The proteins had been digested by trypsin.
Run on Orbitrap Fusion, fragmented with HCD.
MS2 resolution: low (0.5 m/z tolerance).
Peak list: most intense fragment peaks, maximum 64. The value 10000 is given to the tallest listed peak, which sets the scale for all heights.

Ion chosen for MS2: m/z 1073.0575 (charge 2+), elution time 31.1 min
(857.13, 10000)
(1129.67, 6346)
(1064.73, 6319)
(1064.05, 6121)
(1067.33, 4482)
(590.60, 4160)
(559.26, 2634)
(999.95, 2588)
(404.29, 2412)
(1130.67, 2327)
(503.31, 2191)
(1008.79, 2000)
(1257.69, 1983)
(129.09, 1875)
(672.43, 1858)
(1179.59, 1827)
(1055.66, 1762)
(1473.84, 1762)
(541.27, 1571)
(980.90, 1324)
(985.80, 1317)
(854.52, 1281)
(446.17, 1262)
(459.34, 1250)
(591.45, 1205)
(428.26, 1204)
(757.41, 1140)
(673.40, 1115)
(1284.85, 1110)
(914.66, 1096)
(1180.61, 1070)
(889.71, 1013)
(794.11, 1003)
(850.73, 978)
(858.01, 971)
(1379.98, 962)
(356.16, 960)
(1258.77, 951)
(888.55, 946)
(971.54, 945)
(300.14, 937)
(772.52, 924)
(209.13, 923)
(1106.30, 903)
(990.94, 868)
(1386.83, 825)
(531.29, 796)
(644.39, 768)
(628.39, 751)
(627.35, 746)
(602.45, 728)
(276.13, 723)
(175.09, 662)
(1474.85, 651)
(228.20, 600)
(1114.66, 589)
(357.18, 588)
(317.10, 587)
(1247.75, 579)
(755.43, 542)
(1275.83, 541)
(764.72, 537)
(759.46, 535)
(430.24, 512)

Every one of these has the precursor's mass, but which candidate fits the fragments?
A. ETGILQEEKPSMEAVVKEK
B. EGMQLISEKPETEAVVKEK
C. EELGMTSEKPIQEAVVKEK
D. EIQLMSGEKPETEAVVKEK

Choice B, EGMQLISEKPETEAVVKEK.

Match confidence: confident
Interpreted peaks: 276.13: y2 | 404.29: y3 | 503.31: y4 | 602.45: y5 | 673.40: y6 | 1129.67: y10 | 1257.69: y11 | 1386.83: y12 | 1473.84: y13 | 794.11: y14^2+ | 850.73: y15^2+ | 914.66: y16^2+ | 1008.79: y18^2+ | 446.17: b4 | 559.26: b5 | 672.43: b6 | 759.46: b7 | 888.55: b8 | 772.52: b14^2+ | 129.09: y1-H2O | 300.14: b3-H2O | 428.26: b4-H2O | 541.27: b5-H2O | 531.29: a5 | 644.39: a6 | 1064.05: p-H2O^2+ | 1130.67: y10 M+1 | 1258.77: y11 M+1 | 1474.85: y13 M+1